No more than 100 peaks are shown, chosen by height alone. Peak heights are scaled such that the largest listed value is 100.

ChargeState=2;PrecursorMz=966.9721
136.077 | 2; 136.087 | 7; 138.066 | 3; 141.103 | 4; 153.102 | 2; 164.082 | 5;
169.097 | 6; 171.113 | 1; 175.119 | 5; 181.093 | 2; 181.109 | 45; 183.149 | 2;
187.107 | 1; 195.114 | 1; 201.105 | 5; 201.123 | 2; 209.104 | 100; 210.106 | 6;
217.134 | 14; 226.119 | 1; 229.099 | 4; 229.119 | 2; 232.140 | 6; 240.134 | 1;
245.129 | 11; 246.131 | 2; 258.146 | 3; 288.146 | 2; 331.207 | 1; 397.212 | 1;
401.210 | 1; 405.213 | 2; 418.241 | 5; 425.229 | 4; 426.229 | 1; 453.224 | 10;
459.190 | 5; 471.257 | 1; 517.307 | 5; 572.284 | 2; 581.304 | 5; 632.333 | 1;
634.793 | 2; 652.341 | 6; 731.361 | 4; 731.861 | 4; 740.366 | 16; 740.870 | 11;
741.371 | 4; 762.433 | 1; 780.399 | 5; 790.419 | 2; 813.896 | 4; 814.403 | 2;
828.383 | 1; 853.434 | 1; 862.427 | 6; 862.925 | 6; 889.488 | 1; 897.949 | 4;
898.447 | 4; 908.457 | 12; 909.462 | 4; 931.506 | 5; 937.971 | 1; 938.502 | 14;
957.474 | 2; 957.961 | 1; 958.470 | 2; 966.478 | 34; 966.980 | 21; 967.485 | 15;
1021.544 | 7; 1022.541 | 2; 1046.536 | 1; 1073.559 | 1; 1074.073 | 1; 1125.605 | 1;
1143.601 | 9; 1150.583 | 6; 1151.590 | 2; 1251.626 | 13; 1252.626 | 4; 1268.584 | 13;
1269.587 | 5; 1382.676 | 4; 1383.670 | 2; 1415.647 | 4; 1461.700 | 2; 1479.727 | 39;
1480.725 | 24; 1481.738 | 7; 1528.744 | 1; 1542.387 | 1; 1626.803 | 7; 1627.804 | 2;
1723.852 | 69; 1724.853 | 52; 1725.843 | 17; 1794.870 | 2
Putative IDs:
1. HAPFPMTEIQQAYSVGR via the M+1 peak (strong, 90%)
Modified residues: none
Calculated mass: 1930.9360 Da
Matched intensity: 86%
Measured neutral mass: 1931.930 Da (M+1 peak)
Residues whose order the peaks leave open: none
What each peak is:
209.10  b2
1723.85  y15
1724.85  y15 iso1
181.11  a2
1479.73  y13
966.48  precursor++
1480.73  y13 iso1
966.98  precursor++ iso1
1725.84  y15 iso2
740.37  y13++
967.49  precursor++ iso2
217.13  int. PF-CO
1251.63  y11
908.46  y8
245.13  int. PF
740.87  y13++ iso1
453.22  b4
1021.54  y9
1626.80  y14
1481.74  y13 iso2
862.43  y15++
862.93  y15++ iso1
232.14  y2
210.11  b2 iso1
1150.58  y10
652.34  y6
169.10  int. AP
459.19  int. PMTE
418.24  y4
175.12  y1
780.40  y7
581.30  y5
201.11  int. PM-CO
909.46  y8 iso1
1382.68  y12
229.10  int. PM
425.23  a4
731.86  y13-H2O++ iso1
1252.63  y11 iso1
897.95  y16++
731.36  y13-H2O++
741.37  y13++ iso2
141.10  int. AP-CO
813.90  y14++
898.45  y16++ iso1
136.08  Y immonium
814.40  y14++ iso1
957.47  precursor-H2O++
1022.54  y9 iso1
1627.80  y14 iso1
1383.67  y12 iso1
1151.59  y10 iso1
288.15  b3-H2O
246.13  int. PF iso1
958.47  precursor-NH3++ iso1
1794.87  y16
957.96  precursor-NH3++
187.11  int. SV
331.21  y3
401.21  y4-NH3
426.23  a4 iso1

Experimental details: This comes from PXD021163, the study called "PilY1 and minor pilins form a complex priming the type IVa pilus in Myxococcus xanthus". Source species: Myxococcus xanthus DK 1622. Sample details: strain: DK1622 derivative. Peptides were produced with trypsin as the protease. Data were collected on Q Exactive.